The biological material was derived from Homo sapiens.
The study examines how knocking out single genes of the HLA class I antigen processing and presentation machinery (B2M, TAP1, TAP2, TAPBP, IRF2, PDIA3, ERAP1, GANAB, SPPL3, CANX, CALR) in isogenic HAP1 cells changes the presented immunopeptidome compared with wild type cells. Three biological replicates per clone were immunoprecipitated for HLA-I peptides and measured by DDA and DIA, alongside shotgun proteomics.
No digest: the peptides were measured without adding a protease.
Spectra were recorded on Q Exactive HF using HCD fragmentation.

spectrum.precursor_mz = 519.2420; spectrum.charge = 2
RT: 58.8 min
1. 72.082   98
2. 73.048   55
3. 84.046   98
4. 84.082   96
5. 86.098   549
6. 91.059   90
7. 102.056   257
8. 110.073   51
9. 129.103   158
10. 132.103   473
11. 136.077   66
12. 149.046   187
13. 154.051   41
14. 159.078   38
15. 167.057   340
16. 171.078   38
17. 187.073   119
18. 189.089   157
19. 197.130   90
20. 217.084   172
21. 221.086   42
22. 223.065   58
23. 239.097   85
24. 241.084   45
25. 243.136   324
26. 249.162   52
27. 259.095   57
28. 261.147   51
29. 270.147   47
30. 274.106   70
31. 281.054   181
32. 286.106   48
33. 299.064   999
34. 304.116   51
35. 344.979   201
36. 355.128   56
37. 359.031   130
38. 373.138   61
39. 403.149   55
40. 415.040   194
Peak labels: 84.046 -> immonium E-H2O, 86.098 -> immonium L/I, 102.056 -> immonium E, 132.103 -> y(1), 189.089 -> a(2), 217.084 -> b(2), 243.136 -> y(2)-H2O, 261.147 -> y(2), 274.106 -> internal SGE, 286.106 -> b(3)-H2O, 304.116 -> b(3), 373.138 -> b(4)-H2O, 403.149 -> internal SGEE
First choice: SESSLSGEEL
Estimated probability: 0.90
Next best: -
PTMs: none
Calculated monoisotopic mass: 1036.4560 Da
Intensity explained: 40%
Residues the ladder does not order: S1-E2, S4-E8